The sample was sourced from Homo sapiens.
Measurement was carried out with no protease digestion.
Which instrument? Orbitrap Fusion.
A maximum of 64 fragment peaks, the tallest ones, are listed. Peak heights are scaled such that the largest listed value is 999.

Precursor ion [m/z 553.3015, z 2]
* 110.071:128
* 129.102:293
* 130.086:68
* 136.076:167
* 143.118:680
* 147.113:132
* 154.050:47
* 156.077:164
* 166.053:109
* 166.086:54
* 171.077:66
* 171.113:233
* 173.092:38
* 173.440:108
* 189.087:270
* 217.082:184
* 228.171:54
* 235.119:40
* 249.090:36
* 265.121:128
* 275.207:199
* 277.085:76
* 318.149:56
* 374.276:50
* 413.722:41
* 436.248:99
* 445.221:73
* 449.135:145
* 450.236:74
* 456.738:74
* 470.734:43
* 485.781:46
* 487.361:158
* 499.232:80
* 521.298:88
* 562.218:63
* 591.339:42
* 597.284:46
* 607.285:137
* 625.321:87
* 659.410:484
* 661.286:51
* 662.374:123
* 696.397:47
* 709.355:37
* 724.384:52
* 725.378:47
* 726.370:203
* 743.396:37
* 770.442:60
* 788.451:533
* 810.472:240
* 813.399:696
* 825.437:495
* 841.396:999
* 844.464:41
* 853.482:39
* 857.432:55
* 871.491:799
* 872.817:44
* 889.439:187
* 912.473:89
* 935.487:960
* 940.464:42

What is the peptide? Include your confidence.
* AVM(ox)EGDLVKK (very strong, 99%)

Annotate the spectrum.
129.102 y1-H2O, 130.086 y1-NH3, 143.118 a2, 147.113 y1, 171.113 b2, 275.207 y2, 318.149 b3, 374.276 y3, 449.135 internal M(ox)EGD, 487.361 y4, 521.298 prec-CH4SO++, 659.410 y6, 770.442 y7-H2O, 788.451 y7, 871.491 y8-CH4SO, 935.487 y8
Probably co-isolated: SEYARPHVM(ox) (2+), giving 166.053 y1, 217.082 b2, 265.121 y2, 499.232 y4, 607.285 b5, 726.370 y6, 841.396 b7, 889.439 y7, 940.464 b8